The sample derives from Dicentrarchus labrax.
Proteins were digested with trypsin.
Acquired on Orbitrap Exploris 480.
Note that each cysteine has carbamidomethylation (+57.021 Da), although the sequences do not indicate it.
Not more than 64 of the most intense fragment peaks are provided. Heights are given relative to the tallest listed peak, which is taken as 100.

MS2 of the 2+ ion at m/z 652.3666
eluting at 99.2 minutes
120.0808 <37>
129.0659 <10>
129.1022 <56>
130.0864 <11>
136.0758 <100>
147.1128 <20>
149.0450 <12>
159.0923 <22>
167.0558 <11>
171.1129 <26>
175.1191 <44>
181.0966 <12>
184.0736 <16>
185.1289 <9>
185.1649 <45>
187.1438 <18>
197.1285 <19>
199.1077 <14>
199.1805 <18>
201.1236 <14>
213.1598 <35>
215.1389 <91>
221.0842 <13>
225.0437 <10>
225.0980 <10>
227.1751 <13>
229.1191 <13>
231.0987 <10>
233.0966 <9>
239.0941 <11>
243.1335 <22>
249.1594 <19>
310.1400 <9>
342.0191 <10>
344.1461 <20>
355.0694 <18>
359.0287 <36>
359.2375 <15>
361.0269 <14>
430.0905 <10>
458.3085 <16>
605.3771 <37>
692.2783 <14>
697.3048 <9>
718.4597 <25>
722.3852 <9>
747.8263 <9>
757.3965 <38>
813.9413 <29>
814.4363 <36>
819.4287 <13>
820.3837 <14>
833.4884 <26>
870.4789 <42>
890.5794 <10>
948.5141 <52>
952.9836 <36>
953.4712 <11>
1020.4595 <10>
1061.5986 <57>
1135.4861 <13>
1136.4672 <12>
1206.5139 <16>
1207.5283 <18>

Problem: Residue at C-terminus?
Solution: The residue is arginine (R).

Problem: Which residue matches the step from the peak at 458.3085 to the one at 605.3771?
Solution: The observed gap, 147.0686, agrees with the residue mass of phenylalanine (F), 147.0684.

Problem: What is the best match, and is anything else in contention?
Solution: EILDDLFVALR, 0.99

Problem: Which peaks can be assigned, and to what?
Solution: imm F 120.0808, y_1 175.1191, a_2 215.1389, b_2 243.1335, int. LDD 344.1461, y_3 359.2375, y_4 458.3085, y_5 605.3771, y_6 718.4597, y_7 833.4884, y_8 948.5141, y_9 1061.5986

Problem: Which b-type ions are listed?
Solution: b2.

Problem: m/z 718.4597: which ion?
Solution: m/z: 718.4597 | Ion: y_6 | Description: the last 6 residues (LFVALR), charge 1+

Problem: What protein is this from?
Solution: Vitellogenin domain-containing protein (pum2, A0A8C4GTF6), residues 3096 to 3106.